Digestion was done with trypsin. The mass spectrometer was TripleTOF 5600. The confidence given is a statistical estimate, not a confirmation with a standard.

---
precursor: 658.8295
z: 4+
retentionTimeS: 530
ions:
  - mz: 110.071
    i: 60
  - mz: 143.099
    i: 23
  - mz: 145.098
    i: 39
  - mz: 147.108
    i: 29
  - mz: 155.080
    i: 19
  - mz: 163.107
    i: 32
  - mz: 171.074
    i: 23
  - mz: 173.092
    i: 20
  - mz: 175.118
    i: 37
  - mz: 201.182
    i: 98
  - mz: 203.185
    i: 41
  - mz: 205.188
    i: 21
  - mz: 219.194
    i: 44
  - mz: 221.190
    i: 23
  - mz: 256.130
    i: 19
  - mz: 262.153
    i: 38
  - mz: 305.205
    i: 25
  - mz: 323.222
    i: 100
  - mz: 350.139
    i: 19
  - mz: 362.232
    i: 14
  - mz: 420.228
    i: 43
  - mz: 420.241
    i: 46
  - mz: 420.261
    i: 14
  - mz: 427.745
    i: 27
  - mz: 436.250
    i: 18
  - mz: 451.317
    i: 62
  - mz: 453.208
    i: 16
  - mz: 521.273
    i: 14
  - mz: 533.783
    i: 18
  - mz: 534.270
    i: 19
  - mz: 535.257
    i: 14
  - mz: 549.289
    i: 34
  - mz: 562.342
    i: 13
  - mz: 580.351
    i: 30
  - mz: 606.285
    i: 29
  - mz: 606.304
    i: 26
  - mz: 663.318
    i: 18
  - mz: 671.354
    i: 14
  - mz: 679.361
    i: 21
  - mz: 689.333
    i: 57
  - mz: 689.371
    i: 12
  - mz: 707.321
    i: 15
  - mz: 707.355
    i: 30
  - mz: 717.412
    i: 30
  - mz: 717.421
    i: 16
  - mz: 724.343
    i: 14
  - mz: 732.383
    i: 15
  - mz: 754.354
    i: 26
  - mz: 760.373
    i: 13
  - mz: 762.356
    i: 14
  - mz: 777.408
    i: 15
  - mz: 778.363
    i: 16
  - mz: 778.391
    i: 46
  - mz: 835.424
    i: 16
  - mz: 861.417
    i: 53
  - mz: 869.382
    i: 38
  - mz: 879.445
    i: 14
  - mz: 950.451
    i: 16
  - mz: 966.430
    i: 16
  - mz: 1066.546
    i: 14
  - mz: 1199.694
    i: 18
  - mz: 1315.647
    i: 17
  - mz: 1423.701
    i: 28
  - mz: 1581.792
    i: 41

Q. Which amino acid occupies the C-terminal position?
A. Lysine, i.e. K.

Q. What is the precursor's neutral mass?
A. (m/z − 1.00728) × 4 = 2631.289 Da.

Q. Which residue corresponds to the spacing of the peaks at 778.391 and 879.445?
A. Delta = 101.054; match: threonine (T) (residue mass 101.048).

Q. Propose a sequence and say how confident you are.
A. [+304.2054]-DEGTATATSALEDPDHHEK[+304.2054] (confidence 0.95)

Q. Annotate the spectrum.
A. 451.32 is y1 | 580.35 is y2 | 717.42 is y3 | 427.75 is y4++ | 1066.55 is y6 | 533.78 is y6++ | 1423.70 is y9 | 1581.79 is y11 | 420.24 is b1 | 549.29 is b2 | 606.30 is b3 | 707.36 is b4 | 778.39 is b5 | 879.45 is b6 | 562.34 is y2-H2O | 689.33 is b4-H2O | 760.37 is b5-H2O | 861.42 is b6-H2O | 679.36 is a4 | 110.07 is immonium H

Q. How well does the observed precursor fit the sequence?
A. Calculated m/z: 658.8291; error: +0.6 ppm.

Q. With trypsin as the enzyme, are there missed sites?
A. None were missed.